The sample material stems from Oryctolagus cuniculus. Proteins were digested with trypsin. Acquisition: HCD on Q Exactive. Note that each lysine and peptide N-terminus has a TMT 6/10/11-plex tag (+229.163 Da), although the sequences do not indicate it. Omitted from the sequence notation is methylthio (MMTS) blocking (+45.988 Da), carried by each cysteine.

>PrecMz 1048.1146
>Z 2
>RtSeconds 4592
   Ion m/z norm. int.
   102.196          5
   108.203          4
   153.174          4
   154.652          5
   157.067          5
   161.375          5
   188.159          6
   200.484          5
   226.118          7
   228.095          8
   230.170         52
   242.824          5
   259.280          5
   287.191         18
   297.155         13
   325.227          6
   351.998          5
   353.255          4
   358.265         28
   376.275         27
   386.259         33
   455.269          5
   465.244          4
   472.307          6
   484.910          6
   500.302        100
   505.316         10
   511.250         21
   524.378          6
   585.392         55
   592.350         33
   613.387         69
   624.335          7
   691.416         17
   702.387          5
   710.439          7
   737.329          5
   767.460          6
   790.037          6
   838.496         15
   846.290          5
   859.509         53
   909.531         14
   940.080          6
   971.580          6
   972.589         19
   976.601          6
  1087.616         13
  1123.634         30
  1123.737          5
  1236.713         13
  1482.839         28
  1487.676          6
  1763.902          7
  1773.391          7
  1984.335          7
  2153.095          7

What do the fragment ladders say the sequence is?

In neutral form, the 2+ precursor at m/z 1048.1146 has a mass of 2094.215 Da.

Take water plus a proton (19.018) as the start and read the y series from the C-terminus:
y1 376.275: +357.257 = K(+229.16)
y2 505.316: +129.041 = E
y3 592.350: +87.034 = S
y4 691.416: +99.066 = V
y6 859.509: +168.093 = possibly A + P (order not shown)
y7 972.589: +113.080 = L/I
y8 1087.616: +115.027 = D
y? 1482.839: +395.223 = a gap, not read here
Intact peptide (MH+) less the final y ion: 612.38 = a gap, not read here

We read the b series from the N-terminus, starting from a proton (1.007):
b1 287.191: +286.184 = G with the terminal +229.16
b2 386.259: +99.068 = V
b3 500.302: +114.043 = N
b4 613.387: +113.085 = L/I
b5 710.439: +97.052 = P
b6 767.460: +57.021 = G
b7 838.496: +71.036 = A
b8 909.531: +71.035 = A
b10 1123.634: +214.103 = possibly D + V (order not shown)
b11 1236.713: +113.079 = L/I

Across the two ladders, b 909.531 to the complement of y 1087.616: 99.08 = V

Result: GVNLPGAAVDL[168.093 Da]VSEK, incomplete where a mass is shown. L stands for leucine or isoleucine, which have the same mass.

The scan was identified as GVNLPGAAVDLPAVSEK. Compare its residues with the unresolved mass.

PA accounts for the 168.093 gap (calc. 168.090).
The whole peptide comes to 2094.209 Da, against 2094.215 measured.

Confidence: 99%
Matched peaks:
226.118,int PGA
230.170,cleaved tag
287.191,b1
297.155,int PGAA
358.265,a2
376.275,y1
386.259,b2
472.307,a3
500.302,b3
505.316,y2
511.250,int PGAAVD
585.392,a4
592.350,y3
613.387,b4
691.416,y4
710.439,b5
767.460,b6
838.496,b7
859.509,y6
909.531,b8
972.589,y7
1087.616,y8
1123.634,b10
1236.713,b11
1482.839,y13